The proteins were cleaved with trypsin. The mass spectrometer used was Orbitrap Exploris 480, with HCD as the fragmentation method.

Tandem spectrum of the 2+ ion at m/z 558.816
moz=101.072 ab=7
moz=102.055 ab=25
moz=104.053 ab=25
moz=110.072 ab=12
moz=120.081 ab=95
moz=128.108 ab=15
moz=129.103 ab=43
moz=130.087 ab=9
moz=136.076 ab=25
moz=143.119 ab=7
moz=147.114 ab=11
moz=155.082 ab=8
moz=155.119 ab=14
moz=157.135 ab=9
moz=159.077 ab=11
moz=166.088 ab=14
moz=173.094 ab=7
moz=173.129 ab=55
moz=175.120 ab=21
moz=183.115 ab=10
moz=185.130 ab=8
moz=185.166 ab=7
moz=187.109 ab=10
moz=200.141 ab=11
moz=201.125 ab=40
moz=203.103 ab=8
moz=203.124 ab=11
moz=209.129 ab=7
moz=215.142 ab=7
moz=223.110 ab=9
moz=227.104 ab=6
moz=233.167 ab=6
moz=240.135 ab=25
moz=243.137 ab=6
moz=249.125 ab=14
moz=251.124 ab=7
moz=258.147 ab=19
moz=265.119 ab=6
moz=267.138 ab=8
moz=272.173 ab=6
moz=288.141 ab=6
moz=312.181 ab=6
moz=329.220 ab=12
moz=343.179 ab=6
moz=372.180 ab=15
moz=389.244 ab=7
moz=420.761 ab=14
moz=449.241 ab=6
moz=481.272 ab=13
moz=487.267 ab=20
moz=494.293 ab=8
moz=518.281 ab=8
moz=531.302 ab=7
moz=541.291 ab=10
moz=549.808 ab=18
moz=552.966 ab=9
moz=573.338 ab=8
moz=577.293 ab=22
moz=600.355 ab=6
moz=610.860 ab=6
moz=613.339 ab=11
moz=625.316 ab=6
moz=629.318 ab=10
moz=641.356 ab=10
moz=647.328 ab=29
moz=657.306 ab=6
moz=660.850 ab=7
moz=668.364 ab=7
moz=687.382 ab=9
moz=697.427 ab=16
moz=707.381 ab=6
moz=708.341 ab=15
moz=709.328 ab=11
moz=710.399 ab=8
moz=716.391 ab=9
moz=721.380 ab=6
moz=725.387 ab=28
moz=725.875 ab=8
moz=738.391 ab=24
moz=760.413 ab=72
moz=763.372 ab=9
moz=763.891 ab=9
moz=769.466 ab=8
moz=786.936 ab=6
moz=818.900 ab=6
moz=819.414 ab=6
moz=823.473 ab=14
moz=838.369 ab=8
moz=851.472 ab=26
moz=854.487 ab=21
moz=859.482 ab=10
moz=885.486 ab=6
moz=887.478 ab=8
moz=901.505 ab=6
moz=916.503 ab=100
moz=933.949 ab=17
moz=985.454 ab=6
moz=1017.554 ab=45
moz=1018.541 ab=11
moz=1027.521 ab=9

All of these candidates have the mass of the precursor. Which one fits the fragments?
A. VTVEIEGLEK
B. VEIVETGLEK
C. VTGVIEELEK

Which one? C, VTGVIEELEK.

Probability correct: 0.99
Fragment annotation: y1 +K 147.114 | y3 +LE 389.244 | y4 +E 518.281 | y5 +E 647.328 | y6 +I 760.413 | y7 +V 859.482 | y8 +G 916.503 | y9 +T 1017.554 | b2 +VT 201.125 | b3 +G 258.147 | y1-H2O 129.103 | y1-NH3 130.087 | y5-H2O 629.318 | b2-H2O 183.115 | b3-H2O 240.135 | a2 173.129 | precursor-H2O²⁺ 549.808 | internal-IEE 372.180 | immonium E 102.055